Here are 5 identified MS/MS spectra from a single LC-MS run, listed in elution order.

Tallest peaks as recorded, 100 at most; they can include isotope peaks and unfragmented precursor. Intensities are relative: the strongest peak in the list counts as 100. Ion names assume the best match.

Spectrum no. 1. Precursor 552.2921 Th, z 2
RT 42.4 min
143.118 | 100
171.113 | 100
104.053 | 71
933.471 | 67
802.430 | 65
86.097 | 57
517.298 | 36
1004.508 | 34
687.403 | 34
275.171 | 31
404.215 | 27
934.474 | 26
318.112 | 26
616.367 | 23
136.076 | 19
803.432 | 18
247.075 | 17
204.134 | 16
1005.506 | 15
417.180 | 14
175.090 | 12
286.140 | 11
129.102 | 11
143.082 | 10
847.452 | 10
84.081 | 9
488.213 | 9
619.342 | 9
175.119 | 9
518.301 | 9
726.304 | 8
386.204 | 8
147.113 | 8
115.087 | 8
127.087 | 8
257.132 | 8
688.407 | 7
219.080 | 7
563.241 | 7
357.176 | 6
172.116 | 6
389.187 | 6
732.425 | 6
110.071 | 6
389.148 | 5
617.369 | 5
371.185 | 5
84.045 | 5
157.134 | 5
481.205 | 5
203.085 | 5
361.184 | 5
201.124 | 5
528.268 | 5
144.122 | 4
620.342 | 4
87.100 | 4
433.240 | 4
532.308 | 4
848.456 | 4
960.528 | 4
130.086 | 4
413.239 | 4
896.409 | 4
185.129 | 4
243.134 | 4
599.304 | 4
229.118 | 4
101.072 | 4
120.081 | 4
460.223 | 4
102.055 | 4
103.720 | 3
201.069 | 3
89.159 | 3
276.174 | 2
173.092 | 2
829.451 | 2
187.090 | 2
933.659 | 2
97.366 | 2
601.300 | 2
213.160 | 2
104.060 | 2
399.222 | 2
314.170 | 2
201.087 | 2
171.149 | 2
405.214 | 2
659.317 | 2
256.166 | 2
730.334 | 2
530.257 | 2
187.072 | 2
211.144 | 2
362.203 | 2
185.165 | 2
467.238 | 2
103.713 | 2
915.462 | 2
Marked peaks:
  84.045 imm. E-H2O
  84.081 imm. K-NH3
  86.097 imm. L/I
  87.100 imm. L/I+i
  102.055 imm. E
  104.053 imm. M
  129.102 y1-H2O
  130.086 y1-NH3
  143.118 a2
  144.122 a2+i
  147.113 y1
  171.113 b2
  172.116 b2+i
  173.092 internal-EA-CO
  175.090 internal-AM-CO
  185.165 internal-VI-CO
  187.072 internal-DA
  201.087 internal-EA
  203.085 internal-AM
  204.134 y2
  213.160 internal-VI
  219.080 internal-MD-CO
  243.134 internal-IE
  247.075 internal-MD
  275.171 y3
  276.174 y3+i
  286.140 internal-DAV
  314.170 internal-IEA
  318.112 internal-AMD
  386.204 y4-H2O
  389.148 internal-AMDA
  389.187 a4
  399.222 internal-DAVI
  404.215 y4
  405.214 y4+i
  413.239 internal-AVIE
  417.180 b4
  460.223 a5
  467.238 y9(2+)
  488.213 b5
  517.298 y5
  518.301 y5+i
  616.367 y6
  617.369 y6+i
  687.403 y7
  688.407 y7+i
  802.430 y8
  803.432 y8+i
  915.462 y9-H2O
  933.471 y9
  934.474 y9+i
  1004.508 y10
  1005.506 y10+i
Plausible peptides: {"VAMDAVIEAGK": "99%"}
Looks chimeric with: AALNLSVAGASK, 2+, precursor 551.32. Ions: b2 143.082, b3 256.166, y4 362.203, y5 433.240, y6 532.308, y7 619.342, y8 732.425

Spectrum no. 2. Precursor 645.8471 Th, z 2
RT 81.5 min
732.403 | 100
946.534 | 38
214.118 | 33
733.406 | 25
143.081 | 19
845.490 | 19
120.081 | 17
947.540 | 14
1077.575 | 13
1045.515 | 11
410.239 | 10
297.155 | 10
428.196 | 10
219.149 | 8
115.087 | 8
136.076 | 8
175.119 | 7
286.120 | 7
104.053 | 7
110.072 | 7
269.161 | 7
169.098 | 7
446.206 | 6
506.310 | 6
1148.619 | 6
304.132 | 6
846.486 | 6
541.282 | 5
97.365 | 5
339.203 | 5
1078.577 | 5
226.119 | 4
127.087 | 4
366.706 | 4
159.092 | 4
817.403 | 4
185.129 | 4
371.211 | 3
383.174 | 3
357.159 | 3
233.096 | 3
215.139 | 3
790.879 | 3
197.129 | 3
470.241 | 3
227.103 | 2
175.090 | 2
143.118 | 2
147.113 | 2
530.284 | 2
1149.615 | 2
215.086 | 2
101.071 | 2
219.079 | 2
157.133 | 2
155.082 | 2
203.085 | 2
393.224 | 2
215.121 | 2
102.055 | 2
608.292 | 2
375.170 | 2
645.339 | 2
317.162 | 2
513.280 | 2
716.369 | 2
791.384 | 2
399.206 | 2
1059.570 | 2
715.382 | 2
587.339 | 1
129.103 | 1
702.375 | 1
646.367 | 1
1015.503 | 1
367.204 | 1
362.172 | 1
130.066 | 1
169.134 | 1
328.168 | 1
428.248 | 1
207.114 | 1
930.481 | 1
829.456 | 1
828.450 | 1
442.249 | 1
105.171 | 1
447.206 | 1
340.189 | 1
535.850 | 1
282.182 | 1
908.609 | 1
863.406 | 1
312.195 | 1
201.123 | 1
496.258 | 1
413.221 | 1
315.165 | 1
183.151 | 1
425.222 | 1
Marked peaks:
  102.055 imm. E
  104.053 imm. M
  115.087 a2
  120.081 imm. F
  143.081 b2
  175.090 internal-AM-CO
  175.119 y1
  197.129 internal-TI-H2O
  203.085 internal-AM
  214.118 b3
  215.086 internal-MT-H2O
  215.121 b3+i
  215.139 internal-TI
  227.103 internal-PE
  233.096 internal-MT
  286.120 internal-AMT-H2O
  304.132 internal-AMT
  340.189 internal-IPE
  366.706 y6(2+)
  367.204 y6(2+)+i
  375.170 internal-AAMT
  393.224 y3
  428.196 b5-H2O
  446.206 b5
  447.206 b5+i
  506.310 y4
  530.284 y9-H2O(2+)
  541.282 b6-H2O
  715.382 y6-NH3
  732.403 y6
  733.406 y6+i
  845.490 y7
  846.486 y7+i
  946.534 y8
  947.540 y8+i
  1059.570 y9-H2O
  1077.575 y9
  1078.577 y9+i
  1148.619 y10
  1149.615 y10+i
Plausible peptides: {"AAAMTIPEIFAR": "99%"}

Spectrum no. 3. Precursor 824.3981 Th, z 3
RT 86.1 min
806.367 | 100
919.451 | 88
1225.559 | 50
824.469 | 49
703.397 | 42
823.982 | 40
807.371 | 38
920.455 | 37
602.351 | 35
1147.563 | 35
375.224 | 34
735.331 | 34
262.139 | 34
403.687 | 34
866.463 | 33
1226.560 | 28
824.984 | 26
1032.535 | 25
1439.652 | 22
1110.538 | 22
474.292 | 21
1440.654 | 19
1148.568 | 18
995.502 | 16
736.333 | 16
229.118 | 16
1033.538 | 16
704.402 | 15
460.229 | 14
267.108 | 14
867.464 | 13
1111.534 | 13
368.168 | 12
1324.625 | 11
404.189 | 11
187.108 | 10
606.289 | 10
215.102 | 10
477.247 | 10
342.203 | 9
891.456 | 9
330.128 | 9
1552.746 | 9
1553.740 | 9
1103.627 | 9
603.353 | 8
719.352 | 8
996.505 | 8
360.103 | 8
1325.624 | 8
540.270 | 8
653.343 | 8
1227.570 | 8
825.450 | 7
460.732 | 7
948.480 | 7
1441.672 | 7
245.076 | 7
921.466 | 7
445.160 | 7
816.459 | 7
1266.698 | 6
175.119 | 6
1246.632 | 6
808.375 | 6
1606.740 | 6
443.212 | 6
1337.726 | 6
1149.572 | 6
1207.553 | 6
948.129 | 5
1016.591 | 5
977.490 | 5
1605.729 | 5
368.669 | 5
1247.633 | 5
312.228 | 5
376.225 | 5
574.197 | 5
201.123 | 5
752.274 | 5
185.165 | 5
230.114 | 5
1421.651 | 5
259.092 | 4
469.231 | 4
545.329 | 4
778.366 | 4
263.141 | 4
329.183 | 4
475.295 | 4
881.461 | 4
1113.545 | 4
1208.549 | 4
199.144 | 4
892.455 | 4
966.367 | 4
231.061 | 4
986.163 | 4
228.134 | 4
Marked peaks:
  187.108 internal-DV-CO
  201.123 internal-ID-CO
  215.102 internal-DV
  228.134 internal-GAV
  229.118 internal-ID
  230.114 internal-TGA
  231.061 internal-DD
  245.076 internal-DE
  259.092 internal-EE
  262.139 y2
  263.141 y2+i
  267.108 b2
  329.183 internal-TGAV
  330.128 internal-EEA
  342.203 internal-IID
  360.103 internal-DDE
  368.168 b6(2+)
  368.669 b6(2+)+i
  375.224 y3
  376.225 y3+i
  403.687 b7(2+)
  404.189 b7(2+)+i
  443.212 internal-IEEA
  445.160 internal-DVDD
  460.229 b8(2+)
  460.732 b8(2+)+i
  469.231 internal-EPIE
  474.292 y4
  475.295 y4+i
  477.247 b4
  545.329 y5
  602.351 y6
  603.353 y6+i
  606.289 b5
  703.397 y7
  704.402 y7+i
  735.331 b6
  736.333 b6+i
  806.367 b7
  807.371 b7+i
  808.375 b7+2i
  866.463 y8
  867.464 y8+i
  891.456 a8
  892.455 a8+i
  919.451 b8
  920.455 b8+i
  977.490 y9-H2O
  995.502 y9
  996.505 y9+i
  1032.535 b9
  1033.538 b9+i
  1110.538 y10
  1111.534 y10+i
  1147.563 b10
  1148.568 b10+i
  1149.572 b10+2i
  1207.553 y11-H2O
  1208.549 y11-H2O+i
  1225.559 y11
  1226.560 y11+i
  1227.570 y11+2i
  1246.632 b11
  1247.633 b11+i
  1324.625 y12
  1325.624 y12+i
  1421.651 y13-H2O
  1439.652 y13
  1440.654 y13+i
  1552.746 y14
  1553.740 y14+i
  1605.729 b14
  1606.740 b14+i
Plausible peptides: {"HEPIEEAIIDVDDEYTGAVIDK": "99%"}

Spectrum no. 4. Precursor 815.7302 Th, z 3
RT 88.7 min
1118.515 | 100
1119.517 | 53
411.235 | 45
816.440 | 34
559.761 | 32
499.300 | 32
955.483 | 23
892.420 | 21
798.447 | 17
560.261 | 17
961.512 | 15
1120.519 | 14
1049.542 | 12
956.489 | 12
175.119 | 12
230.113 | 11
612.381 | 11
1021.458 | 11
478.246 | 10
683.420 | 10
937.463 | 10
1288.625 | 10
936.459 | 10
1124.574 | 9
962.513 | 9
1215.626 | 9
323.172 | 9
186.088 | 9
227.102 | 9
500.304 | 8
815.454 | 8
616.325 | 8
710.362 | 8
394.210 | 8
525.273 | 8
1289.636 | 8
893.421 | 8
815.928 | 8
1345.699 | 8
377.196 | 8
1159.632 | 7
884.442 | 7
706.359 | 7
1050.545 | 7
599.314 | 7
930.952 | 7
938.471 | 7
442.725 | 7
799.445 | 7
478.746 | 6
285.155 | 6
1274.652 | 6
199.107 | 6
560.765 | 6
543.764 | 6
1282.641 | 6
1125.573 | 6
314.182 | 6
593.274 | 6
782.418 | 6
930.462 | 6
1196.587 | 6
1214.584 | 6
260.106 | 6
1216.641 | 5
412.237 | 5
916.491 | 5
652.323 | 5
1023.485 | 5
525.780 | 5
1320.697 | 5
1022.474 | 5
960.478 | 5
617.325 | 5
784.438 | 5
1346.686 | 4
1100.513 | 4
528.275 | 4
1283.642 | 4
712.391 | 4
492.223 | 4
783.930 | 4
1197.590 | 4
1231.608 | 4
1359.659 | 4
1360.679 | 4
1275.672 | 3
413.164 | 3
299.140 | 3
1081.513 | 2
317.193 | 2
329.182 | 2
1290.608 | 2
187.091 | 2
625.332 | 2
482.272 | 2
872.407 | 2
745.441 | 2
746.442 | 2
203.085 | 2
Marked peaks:
  175.119 y1
  199.107 internal-PE-CO
  203.085 internal-AM
  227.102 internal-PE
  230.113 b2
  260.106 internal-GAM
  329.182 b3
  377.196 y3
  413.164 internal-PEGE
  492.223 y4
  528.275 b5
  559.761 y10(2+)
  560.261 y10(2+)+i
  560.765 y10(2+)+2i
  593.274 y5
  599.314 b6
  706.359 y6
  712.391 b7
  884.442 b9
  892.420 y8
  893.421 y8+i
  955.483 b10
  956.489 b10+i
  1021.458 y9
  1100.513 y10-H2O
  1118.515 y10
  1119.517 y10+i
  1120.519 y10+2i
  1214.584 b13
  1231.608 y11
  1288.625 y12
  1289.636 y12+i
  1359.659 y13
Plausible peptides: {"TQVQAALDGAMAGLPEGELTDAMR": "99%"}
Looks chimeric with: LAM[+15.9949]AVHAPEIISAYYDAIPLNR, 3+, precursor 815.43. Ions: y4 499.300, y5 612.381, y6 683.420, b7 710.362, y7 798.447, b9 936.459, y8 961.512, b10 1049.542, y9 1124.574, y11 1282.641, b13 1320.697

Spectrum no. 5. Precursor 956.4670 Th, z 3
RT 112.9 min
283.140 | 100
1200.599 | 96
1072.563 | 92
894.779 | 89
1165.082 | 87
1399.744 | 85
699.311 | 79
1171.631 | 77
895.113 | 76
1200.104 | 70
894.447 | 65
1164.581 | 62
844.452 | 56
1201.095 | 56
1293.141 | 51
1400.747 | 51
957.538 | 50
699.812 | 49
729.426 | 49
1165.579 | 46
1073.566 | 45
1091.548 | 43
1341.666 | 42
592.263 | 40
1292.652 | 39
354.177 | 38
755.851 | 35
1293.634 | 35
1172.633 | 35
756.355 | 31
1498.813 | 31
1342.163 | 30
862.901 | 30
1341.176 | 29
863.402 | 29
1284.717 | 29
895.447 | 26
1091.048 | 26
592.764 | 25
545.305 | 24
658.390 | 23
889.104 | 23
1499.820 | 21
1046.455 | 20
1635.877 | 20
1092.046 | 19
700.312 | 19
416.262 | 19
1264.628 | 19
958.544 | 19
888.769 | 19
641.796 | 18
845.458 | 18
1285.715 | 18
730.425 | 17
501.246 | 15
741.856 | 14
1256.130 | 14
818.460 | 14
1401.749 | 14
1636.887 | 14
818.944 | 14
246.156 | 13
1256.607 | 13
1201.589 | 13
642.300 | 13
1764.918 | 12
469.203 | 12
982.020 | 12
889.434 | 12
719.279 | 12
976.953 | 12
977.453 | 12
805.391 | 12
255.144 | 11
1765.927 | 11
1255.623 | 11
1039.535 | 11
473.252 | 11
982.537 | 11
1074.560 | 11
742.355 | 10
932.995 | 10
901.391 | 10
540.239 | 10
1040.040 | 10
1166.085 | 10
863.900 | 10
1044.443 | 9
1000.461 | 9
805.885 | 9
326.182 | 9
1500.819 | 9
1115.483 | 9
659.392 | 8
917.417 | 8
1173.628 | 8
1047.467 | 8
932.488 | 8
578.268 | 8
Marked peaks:
  246.156 y2
  283.140 internal-PGQ
  354.177 internal-PGQA
  416.262 y4
  469.203 b5
  501.246 internal-PGQAF
  540.239 b6
  545.305 y5
  658.390 y6
  659.392 y6+i
  729.426 y7
  730.425 y7+i
  844.452 y8
  845.458 y8+i
  894.447 y25(3+)
  894.779 y25(3+)+i
  895.113 y25(3+)+2i
  895.447 y25(3+)+3i
  932.488 y17(2+)
  932.995 y17(2+)+i
  982.020 y18(2+)
  1039.535 y19(2+)
  1040.040 y19(2+)+i
  1072.563 y10
  1073.566 y10+i
  1074.560 y10+2i
  1091.048 y20(2+)
  1091.548 y20(2+)+i
  1092.046 y20(2+)+2i
  1164.581 y21(2+)
  1165.082 y21(2+)+i
  1165.579 y21(2+)+2i
  1166.085 y21(2+)+3i
  1171.631 y11
  1172.633 y11+i
  1173.628 y11+2i
  1200.104 y22(2+)
  1200.599 y22(2+)+i
  1201.095 y22(2+)+2i
  1201.589 y22(2+)+3i
  1255.623 y23-NH3(2+)
  1256.130 y23-NH3(2+)+i
  1284.717 y12
  1285.715 y12+i
  1292.652 y24(2+)
  1341.176 y25(2+)
  1399.744 y13
  1400.747 y13+i
  1401.749 y13+2i
  1498.813 y14
  1499.820 y14+i
  1500.819 y14+2i
  1635.877 y15
  1636.887 y15+i
  1764.918 y16
  1765.927 y16+i
Plausible peptides: {"GEPGQAFCDVVEHVDIVDLDALEAVAR": "90%"}

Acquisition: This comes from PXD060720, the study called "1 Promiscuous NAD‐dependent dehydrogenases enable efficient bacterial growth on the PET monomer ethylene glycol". This one is from Paracoccus denitrificans SD1. Conditions of this sample: material: cells. The proteins underwent trypsin digestion. MS instrument: Orbitrap Exploris 480 | fragmentation: HCD.